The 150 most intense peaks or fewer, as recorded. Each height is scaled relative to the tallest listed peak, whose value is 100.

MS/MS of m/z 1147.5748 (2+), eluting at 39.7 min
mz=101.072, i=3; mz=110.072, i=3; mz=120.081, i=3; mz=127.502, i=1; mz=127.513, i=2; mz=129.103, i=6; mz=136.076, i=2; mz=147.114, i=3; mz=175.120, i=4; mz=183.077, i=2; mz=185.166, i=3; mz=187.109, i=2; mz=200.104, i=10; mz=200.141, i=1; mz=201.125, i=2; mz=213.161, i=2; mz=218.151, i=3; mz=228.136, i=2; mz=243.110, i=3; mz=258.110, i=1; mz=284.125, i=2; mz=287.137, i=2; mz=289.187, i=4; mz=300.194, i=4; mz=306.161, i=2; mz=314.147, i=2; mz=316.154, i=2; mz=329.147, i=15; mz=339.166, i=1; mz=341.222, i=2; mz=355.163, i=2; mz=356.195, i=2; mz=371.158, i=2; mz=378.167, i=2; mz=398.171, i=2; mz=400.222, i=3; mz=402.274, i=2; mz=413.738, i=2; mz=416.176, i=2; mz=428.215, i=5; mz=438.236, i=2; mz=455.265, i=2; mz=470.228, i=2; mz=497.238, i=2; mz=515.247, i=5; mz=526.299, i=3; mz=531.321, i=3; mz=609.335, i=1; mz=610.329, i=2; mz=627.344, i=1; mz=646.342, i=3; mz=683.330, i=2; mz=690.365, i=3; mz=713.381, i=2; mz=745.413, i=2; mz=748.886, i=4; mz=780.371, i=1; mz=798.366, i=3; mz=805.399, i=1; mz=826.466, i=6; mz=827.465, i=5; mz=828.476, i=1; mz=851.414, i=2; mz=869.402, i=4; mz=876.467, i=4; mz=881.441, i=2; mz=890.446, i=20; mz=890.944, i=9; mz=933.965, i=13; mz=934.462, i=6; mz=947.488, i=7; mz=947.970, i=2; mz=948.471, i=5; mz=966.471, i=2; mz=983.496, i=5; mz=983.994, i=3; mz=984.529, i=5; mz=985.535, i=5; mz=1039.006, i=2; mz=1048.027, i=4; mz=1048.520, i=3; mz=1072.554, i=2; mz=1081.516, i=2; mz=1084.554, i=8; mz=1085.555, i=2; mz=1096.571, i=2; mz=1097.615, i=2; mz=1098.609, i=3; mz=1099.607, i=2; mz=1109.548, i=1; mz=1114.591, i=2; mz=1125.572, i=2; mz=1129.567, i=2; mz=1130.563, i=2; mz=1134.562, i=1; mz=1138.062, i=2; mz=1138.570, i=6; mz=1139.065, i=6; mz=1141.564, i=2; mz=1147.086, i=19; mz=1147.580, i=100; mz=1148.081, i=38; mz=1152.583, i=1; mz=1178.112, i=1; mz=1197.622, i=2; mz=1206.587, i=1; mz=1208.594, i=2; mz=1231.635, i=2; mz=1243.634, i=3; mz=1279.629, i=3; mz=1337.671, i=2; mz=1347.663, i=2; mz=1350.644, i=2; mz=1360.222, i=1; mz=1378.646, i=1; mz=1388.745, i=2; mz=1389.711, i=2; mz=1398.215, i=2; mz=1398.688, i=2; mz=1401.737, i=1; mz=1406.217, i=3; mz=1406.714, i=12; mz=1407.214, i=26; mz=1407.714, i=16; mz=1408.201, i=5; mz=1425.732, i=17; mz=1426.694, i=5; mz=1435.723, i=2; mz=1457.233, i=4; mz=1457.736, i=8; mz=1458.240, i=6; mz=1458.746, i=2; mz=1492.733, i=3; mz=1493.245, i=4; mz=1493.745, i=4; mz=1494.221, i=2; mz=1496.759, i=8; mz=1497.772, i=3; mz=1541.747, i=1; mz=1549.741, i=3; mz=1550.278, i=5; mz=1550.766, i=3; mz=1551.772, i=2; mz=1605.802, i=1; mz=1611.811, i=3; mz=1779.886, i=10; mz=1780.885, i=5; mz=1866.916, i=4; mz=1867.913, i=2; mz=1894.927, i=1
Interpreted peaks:
890.446 → y17++
1425.732 → y13
329.147 → b3
933.965 → y18++
1779.886 → y17
200.104 → b2
890.944 → y17++ isotope
1496.759 → y14
1084.554 → y10
947.488 → y9
1138.570 → parent-H2O++
934.462 → y18++ isotope
129.103 → y1-H2O
1139.065 → parent-H2O++ isotope
1780.885 → y17 isotope
515.247 → b5
983.496 → y19++
428.215 → b4
1048.027 → y20++
1866.916 → y18
748.886 → y14++
289.187 → y3
876.467 → y8
869.402 → b9
531.321 → y5
101.072 → imm. Q
1549.741 → b15
147.114 → y1
218.151 → y2
1497.772 → y14 isotope
110.072 → imm. H
400.222 → a4
798.366 → b8
983.994 → y19++ isotope
1048.520 → y20++ isotope
1611.811 → y15
646.342 → y6
402.274 → y4
371.158 → int. SPAD
1347.663 → b13
284.125 → int. PAD
1197.622 → y11
355.163 → int. PADA
1867.913 → y18 isotope
183.077 → b2-NH3
201.125 → y2-NH3
497.238 → b5-H2O
1085.555 → y10 isotope
187.109 → int. VS
713.381 → y13++
745.413 → y7
316.154 → int. EVS
1039.006 → b20++
683.330 → b7
966.471 → b10
881.441 → y17-H2O++
258.110 → int. QE
200.141 → y2-H2O
Top hit: AQEVSPADAPMLHAMVDELAAK - 99%
Molecular formula: C98H160N26O33S2
Calculated monoisotopic mass: 2293.1083 Da
Source protein: Protease HtpX homolog (htpX, Q728V8)

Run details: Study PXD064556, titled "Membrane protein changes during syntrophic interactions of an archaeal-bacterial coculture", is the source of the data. The study's record names Nitratidesulfovibrio vulgaris str. Hildenborough and Methanococcus maripaludis S2. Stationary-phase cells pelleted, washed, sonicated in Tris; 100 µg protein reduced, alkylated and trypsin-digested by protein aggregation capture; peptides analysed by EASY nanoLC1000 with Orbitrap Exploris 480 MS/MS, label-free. Proteolysis was carried out with trypsin. Fragmentation was carried out by HCD, with Orbitrap Exploris 480 as the instrument.